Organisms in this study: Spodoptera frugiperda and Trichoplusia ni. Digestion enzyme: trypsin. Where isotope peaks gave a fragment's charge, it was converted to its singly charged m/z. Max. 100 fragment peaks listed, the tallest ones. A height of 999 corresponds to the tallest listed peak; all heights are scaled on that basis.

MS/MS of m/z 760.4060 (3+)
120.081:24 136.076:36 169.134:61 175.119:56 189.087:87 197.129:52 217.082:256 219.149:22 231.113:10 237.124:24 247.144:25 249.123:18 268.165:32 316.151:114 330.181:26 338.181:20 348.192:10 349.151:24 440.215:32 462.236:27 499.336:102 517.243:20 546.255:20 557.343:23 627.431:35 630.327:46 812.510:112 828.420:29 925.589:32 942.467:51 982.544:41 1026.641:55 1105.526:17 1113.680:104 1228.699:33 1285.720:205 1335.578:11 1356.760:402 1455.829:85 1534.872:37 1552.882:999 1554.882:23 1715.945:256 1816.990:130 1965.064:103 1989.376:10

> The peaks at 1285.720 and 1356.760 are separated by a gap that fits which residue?
The observed gap, 71.040, agrees with the residue mass of alanine (A), 71.037.

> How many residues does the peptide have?
Length: 21 residues.

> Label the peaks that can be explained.
m/z 175.119: y1 +R
m/z 499.336: y4 +PVK
m/z 627.431: y5 +K
m/z 812.510: y7 +GQ
m/z 925.589: y8 +L
m/z 1026.641: y9 +T
m/z 1113.680: y10 +S
m/z 557.343: y10++
m/z 1228.699: y11 +D
m/z 1285.720: y12 +G
m/z 1356.760: y13 +A
m/z 1455.829: y14 +V
m/z 1552.882: y15 +P
m/z 1715.945: y16 +Y
m/z 1816.990: y17 +T
m/z 217.082: b2 +SE
m/z 316.151: b3 +V
m/z 1534.872: y15-H2O
m/z 546.255: b5-H2O
m/z 189.087: a2
m/z 169.134: PV-CO internal
m/z 197.129: PV internal
m/z 219.149: VF-CO internal
m/z 231.113: FT-H2O internal
m/z 247.144: VF internal
m/z 249.123: FT internal
m/z 268.165: PVA internal
m/z 330.181: VFT-H2O internal
m/z 348.192: VFT internal
m/z 440.215: PVAGD internal
m/z 120.081: immonium F
m/z 136.076: immonium Y

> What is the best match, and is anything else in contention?
SEVFTYPVAGDSTLGQKPVKR [99%]

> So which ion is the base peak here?
m/z 1552.882 is assigned as y15, that is, the last 15 residues (PVAGDSTLGQKPVKR), charge 1+.

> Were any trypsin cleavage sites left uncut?
1, after K20.